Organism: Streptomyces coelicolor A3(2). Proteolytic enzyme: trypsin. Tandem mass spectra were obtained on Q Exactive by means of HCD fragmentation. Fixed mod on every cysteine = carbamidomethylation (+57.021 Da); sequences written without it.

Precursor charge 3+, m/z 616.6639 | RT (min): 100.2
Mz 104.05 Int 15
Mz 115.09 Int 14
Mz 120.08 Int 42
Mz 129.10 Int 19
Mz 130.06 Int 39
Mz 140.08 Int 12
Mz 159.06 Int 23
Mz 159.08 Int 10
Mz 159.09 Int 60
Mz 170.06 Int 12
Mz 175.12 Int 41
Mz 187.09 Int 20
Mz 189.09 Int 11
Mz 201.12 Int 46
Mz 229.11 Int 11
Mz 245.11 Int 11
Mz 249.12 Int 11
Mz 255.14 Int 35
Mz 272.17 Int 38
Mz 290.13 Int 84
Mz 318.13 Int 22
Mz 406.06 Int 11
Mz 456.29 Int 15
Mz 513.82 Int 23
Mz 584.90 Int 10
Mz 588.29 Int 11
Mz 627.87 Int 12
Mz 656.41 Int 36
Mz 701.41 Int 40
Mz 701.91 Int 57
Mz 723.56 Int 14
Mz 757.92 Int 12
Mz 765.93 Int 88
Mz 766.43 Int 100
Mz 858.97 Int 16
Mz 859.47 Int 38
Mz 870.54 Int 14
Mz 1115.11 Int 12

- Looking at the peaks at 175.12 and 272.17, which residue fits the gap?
  The gap amounts to 97.05; the matching residue is proline (P) at residue mass 97.05.

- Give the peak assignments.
  175.12  y1
272.17  y2
456.29  y4
656.41  y6
870.54  y8
513.82  y9^2+
627.87  y11^2+
701.41  y12^2+
765.93  y13^2+
858.97  y14^2+
318.13  b2
255.14  y2-17
290.13  a2
201.12  internal LS
229.11  internal LD
104.05  immonium M
120.08  immonium F
159.09  immonium W
701.91  y12^2+ iso1
766.43  y13^2+ iso1

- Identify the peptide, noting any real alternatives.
  MWEFLDRTLSLALPR (99%)

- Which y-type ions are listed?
  y1, y2, y4, y6, y8, y9, y11, y12, y13 and y14.